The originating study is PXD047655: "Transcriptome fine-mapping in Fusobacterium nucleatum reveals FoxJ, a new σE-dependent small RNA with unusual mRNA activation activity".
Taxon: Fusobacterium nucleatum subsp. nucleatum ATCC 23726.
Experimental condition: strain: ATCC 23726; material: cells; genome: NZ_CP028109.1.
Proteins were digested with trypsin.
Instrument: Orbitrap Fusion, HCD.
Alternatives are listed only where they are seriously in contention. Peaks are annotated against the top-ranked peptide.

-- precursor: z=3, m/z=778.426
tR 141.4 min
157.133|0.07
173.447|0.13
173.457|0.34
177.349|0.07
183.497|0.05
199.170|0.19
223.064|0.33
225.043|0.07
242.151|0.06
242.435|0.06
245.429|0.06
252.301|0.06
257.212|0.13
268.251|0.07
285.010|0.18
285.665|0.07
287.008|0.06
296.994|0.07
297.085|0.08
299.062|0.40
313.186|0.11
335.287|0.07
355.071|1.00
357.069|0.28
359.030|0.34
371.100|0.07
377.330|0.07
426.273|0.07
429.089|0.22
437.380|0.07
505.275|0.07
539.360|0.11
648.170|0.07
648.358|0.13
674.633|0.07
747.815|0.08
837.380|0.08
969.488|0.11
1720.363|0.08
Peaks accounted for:
- a2, 157.133
- b3, 313.186
- b4, 426.273
- b5, 539.360
- y6, 648.358
- y9, 969.488
Likeliest peptide: ALQLLINGDVDVIGTYESAITK, low, 60%